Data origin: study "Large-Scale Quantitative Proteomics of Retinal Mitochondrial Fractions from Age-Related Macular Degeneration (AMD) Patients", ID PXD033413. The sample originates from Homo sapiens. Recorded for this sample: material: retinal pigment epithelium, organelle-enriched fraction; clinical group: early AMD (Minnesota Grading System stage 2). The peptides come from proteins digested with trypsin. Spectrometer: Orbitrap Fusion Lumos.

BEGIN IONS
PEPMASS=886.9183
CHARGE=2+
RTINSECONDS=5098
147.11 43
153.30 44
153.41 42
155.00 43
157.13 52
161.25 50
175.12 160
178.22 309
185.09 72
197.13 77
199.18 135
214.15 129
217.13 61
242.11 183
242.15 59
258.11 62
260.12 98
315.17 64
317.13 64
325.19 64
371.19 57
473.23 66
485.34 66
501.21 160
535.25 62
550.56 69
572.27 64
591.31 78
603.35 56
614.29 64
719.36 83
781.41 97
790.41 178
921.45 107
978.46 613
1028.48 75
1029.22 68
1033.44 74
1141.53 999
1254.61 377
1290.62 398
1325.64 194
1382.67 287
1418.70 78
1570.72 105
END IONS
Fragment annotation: 175.12 y1, 185.09 b2-H2O, 242.11 b3-H2O, 260.12 b3, 317.13 internal GMGA, 473.23 y4-NH3, 501.21 b6-H2O, 591.31 y5, 614.29 b7-H2O, 719.36 y6, 790.41 y7, 921.45 y8, 978.46 y9, 1141.53 y10, 1254.61 y11, 1325.64 y12, 1382.67 y13, 1570.72 y15
Top hit: TTGMGAIYGMAQTTVDR [0.99]
Calculated mass: 1771.8233 Da
Explained intensity: 62%
Cleavages seen: 12 of 16
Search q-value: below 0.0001
Source protein: Sphingosine-1-phosphate lyase 1 (SGPL1, O95470)
Residues: 519-535
Precursor neutral mass: 1771.822 Da